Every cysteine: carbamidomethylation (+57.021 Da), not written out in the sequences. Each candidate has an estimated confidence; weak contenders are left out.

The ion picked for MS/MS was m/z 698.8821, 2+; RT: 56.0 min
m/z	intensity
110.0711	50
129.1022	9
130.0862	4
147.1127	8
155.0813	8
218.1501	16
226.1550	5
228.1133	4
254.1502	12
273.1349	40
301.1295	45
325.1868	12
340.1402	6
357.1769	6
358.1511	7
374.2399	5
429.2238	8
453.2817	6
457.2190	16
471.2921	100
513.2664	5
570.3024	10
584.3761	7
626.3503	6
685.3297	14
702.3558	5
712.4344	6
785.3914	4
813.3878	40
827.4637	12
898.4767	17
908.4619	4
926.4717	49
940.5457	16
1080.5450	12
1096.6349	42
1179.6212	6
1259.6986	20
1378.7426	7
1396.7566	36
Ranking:
- HYGVIDQIPGVAK	confident, 99%
Modifications: none
Molecular formula: C64H101N17O18
Bonds covered: 12 of 12
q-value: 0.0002
Neutral mass: 1395.750 Da
Cleavage: one end was not made by the enzyme
Order not fixed by the main ion series: none
Peak assignments: {"immonium H": 110.07, "y1-H2O": 129.10, "y1-NH3": 130.09, "y1": 147.11, "internal PG": 155.08, "y2": 218.15, "internal PGV": 254.15, "a2": 273.13, "b2": 301.13, "internal PGVA": 325.19, "b3-H2O": 340.14, "internal IDQ": 357.18, "b3": 358.15, "y4": 374.24, "a4": 429.22, "b4": 457.22, "y5": 471.29, "b5": 570.30, "y6": 584.38, "b6": 685.33, "y7": 712.43, "a7": 785.39, "b7": 813.39, "y8": 827.46, "a8": 898.48, "b8-H2O": 908.46, "b8": 926.47, "y9": 940.55, "b10": 1080.55, "y11": 1096.63, "b11": 1179.62, "y12": 1259.70, "precursor": 1396.76}

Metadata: Enzyme used for proteolysis: trypsin. Spectrometer: Orbitrap Exploris 480.